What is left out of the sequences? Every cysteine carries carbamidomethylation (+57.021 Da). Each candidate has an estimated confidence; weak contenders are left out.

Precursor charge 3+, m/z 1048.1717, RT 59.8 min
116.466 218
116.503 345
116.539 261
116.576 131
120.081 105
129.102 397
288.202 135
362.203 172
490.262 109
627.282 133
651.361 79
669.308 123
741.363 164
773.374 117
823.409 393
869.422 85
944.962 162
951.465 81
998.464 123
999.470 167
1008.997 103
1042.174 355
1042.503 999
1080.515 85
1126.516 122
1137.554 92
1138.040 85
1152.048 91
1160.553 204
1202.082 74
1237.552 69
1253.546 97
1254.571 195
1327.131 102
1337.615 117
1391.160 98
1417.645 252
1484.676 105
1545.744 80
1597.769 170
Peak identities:
m/z 362.203: y3
m/z 490.262: y4
m/z 741.363: y7
m/z 869.422: y8
m/z 998.464: y9
m/z 1126.516: y10
m/z 1254.571: y11
m/z 1417.645: y12
m/z 1545.744: y13
m/z 773.374: y13^2
m/z 1160.553: y19^2
m/z 651.361: b5
m/z 823.409: b7
m/z 951.465: b8
m/z 1080.515: b9
m/z 1337.615: b11
m/z 669.308: b11^2
m/z 1484.676: b12
m/z 1597.769: b13
m/z 944.962: b15^2
m/z 1008.997: b16^2
m/z 1137.554: b18^2
m/z 1327.131: b22^2
m/z 1391.160: b23^2
m/z 129.102: y1-H2O
m/z 1237.552: y11-NH3
m/z 1152.048: y19-NH3^2
m/z 1042.174: prec-H2O^3
m/z 1042.503: prec-NH3^3
m/z 120.081: imm(F)
Suggested sequence: RFYLAGN(deam)QEQEFLKYQQEQGGHQSQK (0.99)
Modified residues: deamidation on N7
Formula: C138H204N40O45
Theoretical neutral mass: 3141.4904 Da
Precursor mass error: +0.9 ppm
Backbone bonds with an ion: 15 of 25
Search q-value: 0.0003
Order taken from the database: R1-A5, G6-N7, Q10-E11, G20-H22, S24-K26

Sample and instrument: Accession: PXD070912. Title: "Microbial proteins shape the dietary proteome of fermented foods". Sample details: material: tempeh; extract: SDS lysate, S-Trap tryptic peptides. Protease for the digest: trypsin. Tandem mass spectra were obtained on Orbitrap Exploris 480 by means of HCD fragmentation.